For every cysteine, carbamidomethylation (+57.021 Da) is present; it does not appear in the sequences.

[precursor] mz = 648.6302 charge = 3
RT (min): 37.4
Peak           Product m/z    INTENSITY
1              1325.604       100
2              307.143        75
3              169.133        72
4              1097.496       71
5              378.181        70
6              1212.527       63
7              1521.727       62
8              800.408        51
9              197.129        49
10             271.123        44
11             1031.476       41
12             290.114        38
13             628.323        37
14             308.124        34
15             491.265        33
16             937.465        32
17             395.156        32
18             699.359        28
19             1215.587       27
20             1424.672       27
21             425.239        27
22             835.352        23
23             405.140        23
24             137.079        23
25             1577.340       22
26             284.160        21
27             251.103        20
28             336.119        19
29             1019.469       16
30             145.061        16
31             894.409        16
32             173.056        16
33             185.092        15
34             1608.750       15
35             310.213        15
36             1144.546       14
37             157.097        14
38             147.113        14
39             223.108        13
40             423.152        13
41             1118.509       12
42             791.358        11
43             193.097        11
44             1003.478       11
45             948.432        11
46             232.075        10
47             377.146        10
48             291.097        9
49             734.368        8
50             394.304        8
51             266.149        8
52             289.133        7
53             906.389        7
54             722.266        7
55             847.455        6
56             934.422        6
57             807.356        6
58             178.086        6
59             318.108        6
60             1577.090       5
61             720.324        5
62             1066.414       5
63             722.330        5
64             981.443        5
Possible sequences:
1. N(deam)GYSPVLDCHTAHIACK: highly likely, 90%
Modified residues: deamidation on N1
Theoretical neutral mass: 1942.8666 Da
Explained intensity: 75%
Cleavages seen: 15 of 16
Protein's organism: Schistosoma mansoni
Neutral mass: 1942.869 Da
Labelled peaks: y(11) (1325.604) | y(2) (307.143) | internal PV-CO (169.133) | y(9) (1097.496) | y(3) (378.181) | y(10) (1212.527) | y(13) (1521.727) | y(7) (800.408) | internal PV (197.129) | y(2)-NH3 (290.114) | y(5) (628.323) | a(3) (308.124) | y(4) (491.265) | y(8) (937.465) | a(4) (395.156) | y(6) (699.359) | y(12) (1424.672) | internal PVLD (425.239) | b(4)-H2O (405.140) | internal SPV (284.160) | internal YS (251.103) | b(3) (336.119) | a(2) (145.061) | b(2) (173.056) | internal SP (185.092) | y(14) (1608.750) | internal PVL (310.213) | internal SP-CO (157.097) | y(1) (147.113) | internal YS-CO (223.108) | b(4) (423.152) | internal AC (232.075) | internal SPV-H2O (266.149) | y(2)-H2O (289.133) | b(3)-H2O (318.108) | internal PVLDCH (722.330)

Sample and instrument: The sample is from Schistosoma mansoni. Experimental condition: material: esophageal fragment; time: adult, 45 days after mouse infection. Proteolysis was carried out with trypsin.